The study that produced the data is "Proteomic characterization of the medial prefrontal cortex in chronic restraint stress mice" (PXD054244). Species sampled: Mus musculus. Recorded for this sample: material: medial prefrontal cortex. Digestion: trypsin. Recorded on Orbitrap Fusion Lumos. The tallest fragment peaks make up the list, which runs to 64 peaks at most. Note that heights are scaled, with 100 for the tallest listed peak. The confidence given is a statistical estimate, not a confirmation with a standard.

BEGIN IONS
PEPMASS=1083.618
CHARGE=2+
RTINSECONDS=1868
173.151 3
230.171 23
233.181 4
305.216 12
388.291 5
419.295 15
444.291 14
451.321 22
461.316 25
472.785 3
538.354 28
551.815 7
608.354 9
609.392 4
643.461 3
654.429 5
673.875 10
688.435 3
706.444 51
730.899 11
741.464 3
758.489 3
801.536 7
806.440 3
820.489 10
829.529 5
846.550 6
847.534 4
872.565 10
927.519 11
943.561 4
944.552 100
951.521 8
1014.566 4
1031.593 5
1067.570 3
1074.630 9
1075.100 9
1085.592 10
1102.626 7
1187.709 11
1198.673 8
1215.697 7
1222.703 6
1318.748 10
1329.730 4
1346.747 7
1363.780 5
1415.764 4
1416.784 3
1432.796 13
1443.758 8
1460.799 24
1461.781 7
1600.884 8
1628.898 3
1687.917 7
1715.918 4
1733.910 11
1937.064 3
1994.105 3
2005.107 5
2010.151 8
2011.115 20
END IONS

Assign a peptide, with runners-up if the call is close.
[TMTpro]-RPISADSAIMNPASK[TMTpro] (0.99)

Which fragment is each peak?
451.32 y1, 538.35 y2, 609.39 y3, 706.44 y4, 820.49 y5, 951.52 y6, 461.32 b1, 758.49 b4, 829.53 b5, 944.55 b6, 1031.59 b7, 1102.63 b8, 551.82 b8++, 1215.70 b9, 608.35 b9++, 1346.75 b10, 673.88 b10++, 1460.80 b11, 730.90 b11++, 1628.90 b13, 1715.92 b14, 688.44 y4-H2O, 1687.92 y14-H2O, 654.43 b3-NH3, 741.46 b4-NH3, 927.52 b6-NH3, 1014.57 b7-NH3, 1085.59 b8-NH3, 1198.67 b9-NH3, 1329.73 b10-NH3, 1443.76 b11-NH3, 806.44 b13-NH3++, 643.46 a3, 1074.63 a8, 1187.71 a9, 1318.75 a10, 1432.80 a11, 1600.88 a13, 1075.10 prec-NH3++, 305.22 whole tag

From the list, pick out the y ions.
y1, y2, y3, y4, y5 and y6.

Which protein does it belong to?
Clathrin heavy chain 1 (Cltc, Q68FD5), residues 64 to 78; number of other genes with the same peptide: 1.

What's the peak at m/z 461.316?
m/z 461.316 is due to b1, that is, the first residue (R), charge 1+.